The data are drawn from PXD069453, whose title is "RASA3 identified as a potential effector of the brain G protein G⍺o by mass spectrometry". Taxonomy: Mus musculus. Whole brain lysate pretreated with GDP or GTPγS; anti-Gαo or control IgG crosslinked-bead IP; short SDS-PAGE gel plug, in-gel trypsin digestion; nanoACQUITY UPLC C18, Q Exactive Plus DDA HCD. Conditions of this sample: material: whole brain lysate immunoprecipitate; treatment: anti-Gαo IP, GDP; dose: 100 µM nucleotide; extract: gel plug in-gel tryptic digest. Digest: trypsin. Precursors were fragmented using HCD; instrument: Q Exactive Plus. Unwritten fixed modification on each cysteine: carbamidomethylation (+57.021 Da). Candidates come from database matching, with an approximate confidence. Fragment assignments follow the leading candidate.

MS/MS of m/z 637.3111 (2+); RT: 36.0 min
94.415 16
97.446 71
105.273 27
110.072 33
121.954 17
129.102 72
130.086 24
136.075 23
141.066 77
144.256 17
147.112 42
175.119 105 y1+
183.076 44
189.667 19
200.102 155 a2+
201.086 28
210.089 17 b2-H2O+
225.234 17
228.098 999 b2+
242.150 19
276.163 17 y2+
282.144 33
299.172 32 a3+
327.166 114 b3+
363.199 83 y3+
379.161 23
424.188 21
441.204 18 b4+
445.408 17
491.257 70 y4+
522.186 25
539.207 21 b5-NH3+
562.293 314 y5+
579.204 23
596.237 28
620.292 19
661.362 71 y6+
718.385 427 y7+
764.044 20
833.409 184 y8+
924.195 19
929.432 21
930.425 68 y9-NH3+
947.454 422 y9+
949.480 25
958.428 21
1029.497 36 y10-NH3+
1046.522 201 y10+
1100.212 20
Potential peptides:
#1 (+26.02)-SNVNDGVAQSTR: 0.70
Neutral mass: 1272.608 Da